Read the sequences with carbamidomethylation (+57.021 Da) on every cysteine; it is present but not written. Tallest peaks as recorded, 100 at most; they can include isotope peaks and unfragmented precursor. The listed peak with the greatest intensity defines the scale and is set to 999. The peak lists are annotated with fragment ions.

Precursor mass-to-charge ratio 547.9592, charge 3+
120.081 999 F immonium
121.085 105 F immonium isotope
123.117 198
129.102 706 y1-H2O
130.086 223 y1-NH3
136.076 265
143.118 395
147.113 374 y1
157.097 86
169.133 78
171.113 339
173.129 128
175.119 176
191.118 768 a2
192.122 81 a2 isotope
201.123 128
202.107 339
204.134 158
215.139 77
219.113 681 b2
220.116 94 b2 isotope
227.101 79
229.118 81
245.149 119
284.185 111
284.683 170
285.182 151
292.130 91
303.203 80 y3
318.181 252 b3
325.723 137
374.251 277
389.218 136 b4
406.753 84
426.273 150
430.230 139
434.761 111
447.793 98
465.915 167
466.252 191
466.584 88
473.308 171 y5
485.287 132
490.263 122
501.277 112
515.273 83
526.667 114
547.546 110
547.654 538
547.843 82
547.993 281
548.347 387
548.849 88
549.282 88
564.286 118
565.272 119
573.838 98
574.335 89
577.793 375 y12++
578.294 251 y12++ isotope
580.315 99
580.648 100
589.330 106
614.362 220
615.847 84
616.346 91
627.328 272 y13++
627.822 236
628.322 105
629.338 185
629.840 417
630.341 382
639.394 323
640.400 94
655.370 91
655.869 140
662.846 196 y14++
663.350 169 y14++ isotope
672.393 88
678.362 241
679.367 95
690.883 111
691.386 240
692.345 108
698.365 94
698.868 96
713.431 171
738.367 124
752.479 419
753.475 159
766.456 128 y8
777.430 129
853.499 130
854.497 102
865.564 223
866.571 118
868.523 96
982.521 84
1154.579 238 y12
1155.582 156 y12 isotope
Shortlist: {"AFVAVGDESGHVGLGVK": "secure"}
PTMs: none; Precursor error: +2.2 ppm; Matched intensity: 34%; Residues the ladder does not order: A1-F2, G6-S9, G10-V12, G13-L14, G15-V16
Looks chimeric with: VRQIAALLVLDKM[+15.9949]R [z=3] - 175.119 y1 | 639.394 b6 | 678.362 y5 | 752.479 b7 | 777.430 y6 | 865.564 b8

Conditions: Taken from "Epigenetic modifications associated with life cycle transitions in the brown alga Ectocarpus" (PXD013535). Derived from Ectocarpus siliculosus. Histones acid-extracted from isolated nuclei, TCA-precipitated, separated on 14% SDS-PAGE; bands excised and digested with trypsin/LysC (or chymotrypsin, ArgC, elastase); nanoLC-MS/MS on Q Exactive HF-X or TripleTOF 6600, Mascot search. Conditions of this sample: strain: Ec32; material: histones from isolated nuclei; extract: acid-extracted histones, SDS-PAGE gel band, protease digest. The protein sample was treated with trypsin for digestion. Acquisition: HCD on Q Exactive HF-X.